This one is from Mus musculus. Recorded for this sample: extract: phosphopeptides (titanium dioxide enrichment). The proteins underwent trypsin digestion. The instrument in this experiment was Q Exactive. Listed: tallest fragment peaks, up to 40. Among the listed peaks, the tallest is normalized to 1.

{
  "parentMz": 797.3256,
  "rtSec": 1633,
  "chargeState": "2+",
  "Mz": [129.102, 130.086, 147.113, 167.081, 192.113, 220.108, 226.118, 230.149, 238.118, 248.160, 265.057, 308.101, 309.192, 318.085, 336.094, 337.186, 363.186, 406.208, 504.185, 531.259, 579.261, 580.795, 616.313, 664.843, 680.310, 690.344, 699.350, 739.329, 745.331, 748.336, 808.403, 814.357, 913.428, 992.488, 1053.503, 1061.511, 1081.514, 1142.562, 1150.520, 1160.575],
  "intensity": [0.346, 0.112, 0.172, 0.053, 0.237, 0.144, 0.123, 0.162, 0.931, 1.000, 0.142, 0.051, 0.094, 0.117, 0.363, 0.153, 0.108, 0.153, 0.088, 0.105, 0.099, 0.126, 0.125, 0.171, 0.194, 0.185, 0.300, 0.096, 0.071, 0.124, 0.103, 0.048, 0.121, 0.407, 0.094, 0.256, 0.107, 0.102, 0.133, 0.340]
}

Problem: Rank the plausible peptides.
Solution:
#1 S[Phospho]PAVS[Phospho]PSKTSEDTK (99%)

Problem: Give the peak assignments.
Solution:
y1-18 129.10
y1-17 130.09
y1 147.11
b2-98 167.08
y2-18 230.15
b3-98 238.12
y2 248.16
b2 265.06
a3 308.10
b3-18 318.09
b3 336.09
b4-98 337.19
y3 363.19
b5-98 504.19
y10-98^2+ 531.26
y5 579.26
y11-98^2+ 580.80
y12-98^2+ 616.31
y13-98^2+ 664.84
y6 680.31
p-98^2+ 748.34
y7 808.40
y9 992.49
y10-98 1061.51
y11-98 1160.58

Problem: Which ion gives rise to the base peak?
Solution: For m/z 248.160, the assignment is y2: the last 2 residues (TK), charge 1+.

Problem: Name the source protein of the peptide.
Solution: Beta-adducin (Add2, Q9QYB8), residues 614 to 627.